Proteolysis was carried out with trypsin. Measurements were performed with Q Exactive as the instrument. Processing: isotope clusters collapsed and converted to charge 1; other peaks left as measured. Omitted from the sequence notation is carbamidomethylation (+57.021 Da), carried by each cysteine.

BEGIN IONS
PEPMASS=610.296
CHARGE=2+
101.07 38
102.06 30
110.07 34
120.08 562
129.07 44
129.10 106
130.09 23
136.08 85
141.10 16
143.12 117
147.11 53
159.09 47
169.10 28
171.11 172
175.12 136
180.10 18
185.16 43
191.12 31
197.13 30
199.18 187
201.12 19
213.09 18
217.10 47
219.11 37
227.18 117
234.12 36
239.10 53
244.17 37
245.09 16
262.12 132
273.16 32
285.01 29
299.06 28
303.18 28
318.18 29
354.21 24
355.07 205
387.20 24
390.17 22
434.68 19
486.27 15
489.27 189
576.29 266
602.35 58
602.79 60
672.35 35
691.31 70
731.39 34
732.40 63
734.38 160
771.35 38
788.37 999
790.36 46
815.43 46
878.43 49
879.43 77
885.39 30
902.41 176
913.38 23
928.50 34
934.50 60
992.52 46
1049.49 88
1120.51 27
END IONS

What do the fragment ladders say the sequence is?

Given a precursor m/z of 610.296 and a charge of 2+, the neutral mass equals 1218.577 Da.

We read the y series from the C-terminus, starting from water plus a proton (19.018):
y1 175.12: +156.10 = R
y2 303.18: +128.06 = Q
y4 576.29: +273.11 = a gap that could be C(+57.02) + L/I, or S + W
y5 691.31: +115.02 = D
y6 788.37: +97.06 = P
y7 902.41: +114.04 = N
y8 1049.49: +147.08 = F
Step from the last y ion to MH+: 170.09 = a gap that could be A + V, or G + L/I

b series | from N-terminus | start H+ (1.007):
b2 171.11: +170.10 = a gap that could be A + V, or G + L/I
b3 318.18: +147.07 = F

These steps get as far as {170.10}FNPD{273.11}QR, leaving the gaps open.

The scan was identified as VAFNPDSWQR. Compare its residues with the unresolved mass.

170.10 = VA (calculated 170.106)
273.11 = SW (calculated 273.111)
Peptide mass: 1218.578 Da (calculated).

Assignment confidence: 99%
Interpreted peaks: 101.07 imm. Q; 120.08 imm. F; 143.12 a2; 159.09 imm. W; 171.11 b2; 175.12 y1; 191.12 internal AF-28; 213.09 internal PD; 219.11 internal AF; 234.12 internal FN-28; 262.12 internal FN; 303.18 y2; 318.18 b3; 576.29 y4; 691.31 y5; 771.35 y6-17; 788.37 y6; 885.39 y7-17; 902.41 y7; 1049.49 y8